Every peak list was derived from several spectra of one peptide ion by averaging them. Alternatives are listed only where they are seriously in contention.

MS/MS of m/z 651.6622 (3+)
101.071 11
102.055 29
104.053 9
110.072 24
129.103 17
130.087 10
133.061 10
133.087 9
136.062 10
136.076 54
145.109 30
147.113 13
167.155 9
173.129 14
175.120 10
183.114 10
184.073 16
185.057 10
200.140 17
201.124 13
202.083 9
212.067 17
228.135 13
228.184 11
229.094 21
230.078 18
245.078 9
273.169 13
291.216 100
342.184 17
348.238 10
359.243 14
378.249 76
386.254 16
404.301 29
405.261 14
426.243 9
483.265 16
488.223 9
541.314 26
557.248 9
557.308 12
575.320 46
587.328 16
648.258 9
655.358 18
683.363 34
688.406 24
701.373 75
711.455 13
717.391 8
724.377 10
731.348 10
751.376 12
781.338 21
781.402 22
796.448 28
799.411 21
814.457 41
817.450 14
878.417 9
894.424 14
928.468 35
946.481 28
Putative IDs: {"(itraq4)-QIS(ph)NNLIFGSNYSK(itraq4)": "55%", "(itraq4)-QISNNLIFGS(ph)NYSK(itraq4)": "45%"}
Annotated peaks, taking the likeliest candidate:
101.07,imm Q
136.08,imm Y
145.11,tag ion
273.17,b1
291.22,y1
342.18,int(NNL)
378.25,y2
386.25,b2
541.31,y3
655.36,y4
683.36,b5-H3PO4
724.38,y5-H2O
781.34,b5
781.40,y6-H2O
796.45,b6-H3PO4
799.41,y6
894.42,b6
928.47,y7-H2O
946.48,y7

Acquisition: Material from Plasmodium falciparum was analysed. Peptide fragmentation: HCD.